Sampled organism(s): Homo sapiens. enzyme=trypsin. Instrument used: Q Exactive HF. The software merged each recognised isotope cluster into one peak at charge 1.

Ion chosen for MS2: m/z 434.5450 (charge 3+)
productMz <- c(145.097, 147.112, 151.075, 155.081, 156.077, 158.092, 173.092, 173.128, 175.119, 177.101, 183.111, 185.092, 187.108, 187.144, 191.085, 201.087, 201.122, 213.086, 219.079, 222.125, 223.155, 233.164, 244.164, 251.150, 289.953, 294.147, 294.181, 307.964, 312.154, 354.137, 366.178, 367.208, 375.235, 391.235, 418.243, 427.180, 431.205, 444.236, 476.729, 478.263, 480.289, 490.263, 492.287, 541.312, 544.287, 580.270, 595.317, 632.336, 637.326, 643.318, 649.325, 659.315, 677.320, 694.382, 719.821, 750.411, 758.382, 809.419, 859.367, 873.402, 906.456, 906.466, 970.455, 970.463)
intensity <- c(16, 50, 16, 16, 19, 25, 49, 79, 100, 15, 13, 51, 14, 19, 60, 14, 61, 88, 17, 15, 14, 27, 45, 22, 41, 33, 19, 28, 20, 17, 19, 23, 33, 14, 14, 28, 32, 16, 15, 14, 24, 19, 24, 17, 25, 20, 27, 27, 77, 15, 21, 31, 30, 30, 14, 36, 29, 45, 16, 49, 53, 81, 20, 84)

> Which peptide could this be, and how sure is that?
1) ISMPDVDLHM[Oxidation]K (prob. 0.99)

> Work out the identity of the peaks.
y1	147.112
a2	173.128
b2-H2O	183.111
b2	201.122
y2	294.147
internal PDV	312.154
internal DLH	366.178
y3-CH4SO	367.208
internal PDVD	427.180
y3	431.205
y8-H2O^2	476.729
y4-CH4SO	480.289
y4	544.287
y5-CH4SO	595.317
y5	659.315
internal PDVDLH	677.320
y6-CH4SO	694.382
y6	758.382
y7	873.402
y8-CH4SO	906.466
y8	970.463

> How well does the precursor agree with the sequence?
The calculated value is m/z 434.5458, and the resulting error is -1.8 ppm.

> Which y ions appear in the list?
y1, y2, y3, y4, y5, y6, y7 and y8.

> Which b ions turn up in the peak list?
b2.

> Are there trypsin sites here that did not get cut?
Zero.